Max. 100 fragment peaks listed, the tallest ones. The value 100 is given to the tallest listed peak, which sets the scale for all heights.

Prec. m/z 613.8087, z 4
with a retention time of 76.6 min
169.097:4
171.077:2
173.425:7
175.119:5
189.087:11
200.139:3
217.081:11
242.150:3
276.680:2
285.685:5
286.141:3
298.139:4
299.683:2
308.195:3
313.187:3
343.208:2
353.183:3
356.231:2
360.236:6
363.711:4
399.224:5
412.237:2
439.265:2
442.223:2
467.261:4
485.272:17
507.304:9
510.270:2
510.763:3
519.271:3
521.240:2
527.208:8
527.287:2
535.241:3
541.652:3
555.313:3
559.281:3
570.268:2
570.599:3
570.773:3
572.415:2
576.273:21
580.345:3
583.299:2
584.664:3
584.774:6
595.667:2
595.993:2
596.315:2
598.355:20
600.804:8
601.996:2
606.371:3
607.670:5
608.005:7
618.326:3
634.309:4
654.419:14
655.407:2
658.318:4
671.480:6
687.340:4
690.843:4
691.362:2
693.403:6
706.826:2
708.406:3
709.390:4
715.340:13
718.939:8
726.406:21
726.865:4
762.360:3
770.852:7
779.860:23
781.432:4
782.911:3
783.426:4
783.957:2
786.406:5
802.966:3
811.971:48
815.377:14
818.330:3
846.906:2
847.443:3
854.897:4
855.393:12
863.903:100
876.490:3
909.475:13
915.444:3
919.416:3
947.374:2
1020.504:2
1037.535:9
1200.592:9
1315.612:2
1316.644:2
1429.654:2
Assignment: AKGVELQPAENDYQESSVFGKR 99%
Mods: none | Molecular formula: C106H166N30O37 | Precursor error: +1.1 ppm | Intensity explained: 61% | Bond coverage: 17 of 21 | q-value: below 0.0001 | Observed mass: 2451.206 Da
Annotation: 863.903 y15 2+; 779.860 y13 2+; 576.273 y15 3+; 598.355 b6; 485.272 b5; 815.377 y14 2+; 715.340 y12 2+; 909.475 y8; 855.393 y15-NH3 2+; 189.087 internal ES-CO; 217.081 internal ES; 1037.535 y9; 507.304 y4; 1200.592 y10; 600.804 y10 2+; 527.208 internal PAEND; 770.852 y13-H2O 2+; 693.403 y6; 360.236 y3; 175.119 y1; 399.224 internal GVEL; 854.897 y15-H2O 2+; 363.711 b7 2+; 709.390 b7-NH3; 298.139 internal PAE; 658.318 y11 2+; 169.097 internal PA; 467.261 b5-H2O; 510.763 y9-NH3 2+; 200.139 b2; 519.271 y9 2+; 606.371 y5; 580.345 b6-H2O; 708.406 b7-H2O; 242.150 internal LQ; 919.416 y16-NH3 2+; 876.490 b9-H2O; 286.141 internal GVE; 299.683 b6 2+; 412.237 b8 2+; 510.270 y9-H2O 2+; 343.208 y3-NH3; 1020.504 y9-NH3; 706.826 y12-NH3 2+; 356.231 b4

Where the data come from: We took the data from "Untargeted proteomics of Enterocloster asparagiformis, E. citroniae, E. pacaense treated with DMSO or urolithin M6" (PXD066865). Sample details: material: cell lysate; treatment: vehicle (DMSO); time: 4 h. Digest: trypsin. Mass spectrometer: Orbitrap Fusion.